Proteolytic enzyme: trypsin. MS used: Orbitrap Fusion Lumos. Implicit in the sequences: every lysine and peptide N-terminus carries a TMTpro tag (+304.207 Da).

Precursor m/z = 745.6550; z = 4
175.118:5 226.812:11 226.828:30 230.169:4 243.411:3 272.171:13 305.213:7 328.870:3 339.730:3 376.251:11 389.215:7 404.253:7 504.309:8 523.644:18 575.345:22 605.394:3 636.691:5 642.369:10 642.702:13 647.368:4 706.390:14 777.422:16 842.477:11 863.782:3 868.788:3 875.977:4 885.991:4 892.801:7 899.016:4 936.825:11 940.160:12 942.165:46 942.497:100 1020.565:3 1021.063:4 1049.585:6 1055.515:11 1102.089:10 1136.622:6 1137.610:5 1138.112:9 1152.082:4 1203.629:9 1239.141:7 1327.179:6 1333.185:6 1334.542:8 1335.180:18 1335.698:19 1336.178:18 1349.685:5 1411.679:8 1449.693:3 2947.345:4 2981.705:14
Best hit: AQAMAYDQIDKSP(ox)EEKAR - fair
Labelled peaks: y1 at 175.12, y3 2+ at 339.73, y4 2+ at 404.25, y6 at 1049.59, y7 at 1136.62, y8 3+ at 523.64, y9 2+ at 842.48, y10 2+ at 899.02, y11 3+ at 642.37, y12 2+ at 1020.57, y13 2+ at 1102.09, y14 2+ at 1137.61, y17 3+ at 868.79, b1 at 376.25, b2 at 504.31, b3 at 575.35, b4 at 706.39, b5 at 777.42, b7 at 1055.52, b10 at 1411.68, cleaved tag at 305.21, y11 3+ isotope at 642.70, y12 2+ isotope at 1021.06, y14 2+ isotope at 1138.11